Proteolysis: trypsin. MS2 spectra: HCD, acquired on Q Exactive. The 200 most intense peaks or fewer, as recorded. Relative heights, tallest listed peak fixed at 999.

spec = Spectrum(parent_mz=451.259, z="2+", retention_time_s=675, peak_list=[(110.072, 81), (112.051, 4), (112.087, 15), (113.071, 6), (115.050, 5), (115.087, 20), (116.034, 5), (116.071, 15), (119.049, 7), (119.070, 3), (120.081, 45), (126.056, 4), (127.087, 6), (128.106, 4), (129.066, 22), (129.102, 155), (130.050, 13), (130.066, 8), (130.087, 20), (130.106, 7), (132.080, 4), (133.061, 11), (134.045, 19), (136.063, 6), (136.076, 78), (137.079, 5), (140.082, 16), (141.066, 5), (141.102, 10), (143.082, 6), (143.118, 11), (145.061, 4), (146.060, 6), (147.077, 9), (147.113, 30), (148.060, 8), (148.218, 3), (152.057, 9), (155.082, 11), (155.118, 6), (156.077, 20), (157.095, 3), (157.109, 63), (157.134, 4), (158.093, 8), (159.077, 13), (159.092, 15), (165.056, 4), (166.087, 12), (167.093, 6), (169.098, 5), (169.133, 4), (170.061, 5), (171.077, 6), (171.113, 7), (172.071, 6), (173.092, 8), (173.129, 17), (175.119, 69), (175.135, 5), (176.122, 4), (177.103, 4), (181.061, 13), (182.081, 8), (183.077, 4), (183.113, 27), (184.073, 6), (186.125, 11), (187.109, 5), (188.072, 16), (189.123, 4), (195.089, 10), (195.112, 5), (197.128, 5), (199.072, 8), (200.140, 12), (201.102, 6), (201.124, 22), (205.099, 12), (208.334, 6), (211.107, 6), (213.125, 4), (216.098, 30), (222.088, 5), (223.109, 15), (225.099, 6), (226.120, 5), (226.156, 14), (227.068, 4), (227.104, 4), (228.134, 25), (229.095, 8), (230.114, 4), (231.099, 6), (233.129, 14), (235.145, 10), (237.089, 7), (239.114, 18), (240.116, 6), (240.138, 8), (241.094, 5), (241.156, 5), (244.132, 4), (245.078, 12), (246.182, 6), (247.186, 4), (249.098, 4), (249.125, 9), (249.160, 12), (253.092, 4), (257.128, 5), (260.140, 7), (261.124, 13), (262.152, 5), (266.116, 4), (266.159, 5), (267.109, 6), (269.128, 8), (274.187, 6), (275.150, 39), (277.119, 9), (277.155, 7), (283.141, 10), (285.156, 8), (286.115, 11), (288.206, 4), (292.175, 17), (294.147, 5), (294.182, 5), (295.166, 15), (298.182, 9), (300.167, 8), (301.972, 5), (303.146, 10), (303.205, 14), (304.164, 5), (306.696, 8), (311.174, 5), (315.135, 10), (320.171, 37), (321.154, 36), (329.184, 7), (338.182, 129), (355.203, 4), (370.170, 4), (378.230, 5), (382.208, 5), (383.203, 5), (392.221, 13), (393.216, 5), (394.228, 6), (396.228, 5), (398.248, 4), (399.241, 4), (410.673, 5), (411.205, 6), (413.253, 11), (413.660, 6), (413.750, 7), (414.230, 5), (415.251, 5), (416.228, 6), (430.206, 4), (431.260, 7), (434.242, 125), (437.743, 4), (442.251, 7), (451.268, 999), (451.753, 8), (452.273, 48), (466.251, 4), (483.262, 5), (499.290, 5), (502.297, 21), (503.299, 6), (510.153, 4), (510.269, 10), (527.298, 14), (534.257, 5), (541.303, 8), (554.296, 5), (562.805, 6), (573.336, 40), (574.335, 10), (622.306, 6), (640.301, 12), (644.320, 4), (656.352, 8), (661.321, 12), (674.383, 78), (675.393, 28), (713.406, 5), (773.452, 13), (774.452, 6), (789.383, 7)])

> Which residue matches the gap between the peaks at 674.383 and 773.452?
Measured gap 99.069 versus residue mass 99.068: a match to valine (V).

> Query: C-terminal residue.
K, lysine.

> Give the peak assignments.
147.113: y1
246.182: y2
303.205: y3
431.260: y4
502.297: y5
573.336: y6
674.383: y7
773.452: y8
129.066: b2
228.134: b3
329.184: b4
129.102: y1-H2O
130.087: y1-NH3
413.253: y4-H2O
414.230: y4-NH3
378.230: y8-H2O 2+
311.174: b4-H2O
382.208: b5-H2O
200.140: a3
442.251: parent-H2O 2+
503.299: y5 M+1
574.335: y6 M+1
675.393: y7 M+1
774.452: y8 M+1

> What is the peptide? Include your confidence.
GAVTAAQGVK (firm)

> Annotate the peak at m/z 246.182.
Assignment for m/z 246.182: y2, i.e. the last 2 residues (VK), charge 1+.

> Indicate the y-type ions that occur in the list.
y1, y2, y3, y4, y5, y6, y7 and y8.

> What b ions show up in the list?
b2, b3 and b4.